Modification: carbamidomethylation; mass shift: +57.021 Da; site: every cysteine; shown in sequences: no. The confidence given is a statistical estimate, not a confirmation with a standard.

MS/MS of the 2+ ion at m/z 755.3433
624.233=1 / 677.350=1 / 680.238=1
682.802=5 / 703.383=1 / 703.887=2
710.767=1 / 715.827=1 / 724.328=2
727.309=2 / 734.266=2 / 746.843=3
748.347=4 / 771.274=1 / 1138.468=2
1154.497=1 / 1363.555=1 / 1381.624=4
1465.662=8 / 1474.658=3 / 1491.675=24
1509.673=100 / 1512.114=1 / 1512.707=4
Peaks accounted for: 1154.497 y10; 1381.624 y12; 1363.555 b12; 682.802 y12-NH3^2; 677.350 b6-NH3; 746.843 prec-NH3^2; 1509.673 prec
Proposed peptide: QNLPQLEGSTLEK and an iron(III) ion in place of three protons (+52.911 Da), position not fixed by the fragments (low, 40%)
Measured neutral mass: 1508.672 Da

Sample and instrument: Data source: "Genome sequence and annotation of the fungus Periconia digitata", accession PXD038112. Biological source: Periconia digitata. Recorded for this sample: strain: Y3 (CNCM I-4278); material: mycelium. Protease: trypsin. Spectra from timsTOF Pro.